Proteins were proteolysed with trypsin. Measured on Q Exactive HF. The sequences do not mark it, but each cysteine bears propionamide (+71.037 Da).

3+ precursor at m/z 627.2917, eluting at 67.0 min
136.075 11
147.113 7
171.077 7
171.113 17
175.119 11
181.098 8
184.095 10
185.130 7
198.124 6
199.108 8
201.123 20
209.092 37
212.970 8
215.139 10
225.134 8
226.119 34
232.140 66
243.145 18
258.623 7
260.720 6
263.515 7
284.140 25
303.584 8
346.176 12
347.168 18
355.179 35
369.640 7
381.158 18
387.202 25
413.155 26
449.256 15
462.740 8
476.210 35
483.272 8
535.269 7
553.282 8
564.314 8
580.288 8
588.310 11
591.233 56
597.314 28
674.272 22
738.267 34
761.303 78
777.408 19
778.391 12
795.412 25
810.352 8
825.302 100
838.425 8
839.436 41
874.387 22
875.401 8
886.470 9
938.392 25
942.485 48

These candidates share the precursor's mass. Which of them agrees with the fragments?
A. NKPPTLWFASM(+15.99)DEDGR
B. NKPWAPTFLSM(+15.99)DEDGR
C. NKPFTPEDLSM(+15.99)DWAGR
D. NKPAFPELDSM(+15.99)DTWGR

B, namely NKPWAPTFLSM(+15.99)DEDGR.

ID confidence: 99%
Peak annotations: y7 = 825.302; y7-CH4SO = 761.303; y2 = 232.140; y5 = 591.233; b8 = 942.485; PWA internal = 355.179; y4 = 476.210; y6 = 738.267; b2-NH3 = 226.119; b5 = 597.314; y7^2 = 413.155; y8 = 938.392; PW internal = 284.140; b7 = 795.412; y8-CH4SO = 874.387; y6-CH4SO = 674.272; LS internal = 201.123; b7-H2O = 777.408; y7-CH4SO^2 = 381.158; y3 = 347.168; b2 = 243.145; PT-CO internal = 171.113; b7-NH3 = 778.391; PTF internal = 346.176; y1 = 175.119; PT internal = 199.108; KPWA internal = 483.272; b2-H2O = 225.134; b8-H2O^2 = 462.740; PT-H2O internal = 181.098; y14-H2O^2 = 810.352; b5-NH3 = 580.288; y6^2 = 369.640